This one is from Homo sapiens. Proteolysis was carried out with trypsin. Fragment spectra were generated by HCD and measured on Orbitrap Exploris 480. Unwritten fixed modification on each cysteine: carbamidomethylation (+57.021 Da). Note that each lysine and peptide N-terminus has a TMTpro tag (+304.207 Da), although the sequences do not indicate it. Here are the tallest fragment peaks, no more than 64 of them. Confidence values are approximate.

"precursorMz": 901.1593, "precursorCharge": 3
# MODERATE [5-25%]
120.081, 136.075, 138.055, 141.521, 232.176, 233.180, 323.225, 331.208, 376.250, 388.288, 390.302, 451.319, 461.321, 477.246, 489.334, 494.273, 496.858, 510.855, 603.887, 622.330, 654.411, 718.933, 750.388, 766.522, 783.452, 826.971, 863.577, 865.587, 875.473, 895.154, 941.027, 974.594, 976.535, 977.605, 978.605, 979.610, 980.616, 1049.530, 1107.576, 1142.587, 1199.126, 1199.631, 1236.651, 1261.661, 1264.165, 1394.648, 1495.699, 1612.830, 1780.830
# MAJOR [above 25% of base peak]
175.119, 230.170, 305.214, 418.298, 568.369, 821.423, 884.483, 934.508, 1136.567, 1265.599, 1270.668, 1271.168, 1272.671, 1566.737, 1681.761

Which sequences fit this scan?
{"LAKVDATEESDLAQQYGVR": "99%"}

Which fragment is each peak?
136.075 -> Imm-Y, 175.119 -> y1, 305.214 -> tag ion, 331.208 -> y3, 390.302 -> a1, 418.298 -> b1, 461.321 -> b3 2+, 477.246 -> y4-NH3, 489.334 -> b2, 494.273 -> y4, 510.855 -> b4 2+, 568.369 -> b5 2+, 603.887 -> b6 2+, 622.330 -> y5, 654.411 -> b7 2+, 718.933 -> b8 2+, 750.388 -> y6, 783.452 -> b9 2+, 821.423 -> y7, 826.971 -> b10 2+, 875.473 -> b11-H2O 2+, 884.483 -> b11 2+, 895.154 -> precursor-H2O 3+, 934.508 -> y8, 941.027 -> b12 2+, 976.535 -> b13 2+, 1049.530 -> y9, 1136.567 -> y10, 1142.587 -> y18 2+, 1265.599 -> y11, 1394.648 -> y12, 1495.699 -> y13, 1566.737 -> y14, 1681.761 -> y15, 1780.830 -> y16

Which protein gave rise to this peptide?
Protein disulfide-isomerase (P4HB, P07237), residues 79 to 97.

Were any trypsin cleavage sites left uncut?
1, on the C-terminal side of K3.

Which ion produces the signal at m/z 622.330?
You are looking at y5 at m/z 622.330, which corresponds to the last 5 residues (QYGVR), charge 1+.

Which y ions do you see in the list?
y1, y3, y4, y5, y6, y7, y8, y9, y10, y11, y12, y13, y14, y15, y16 and y18.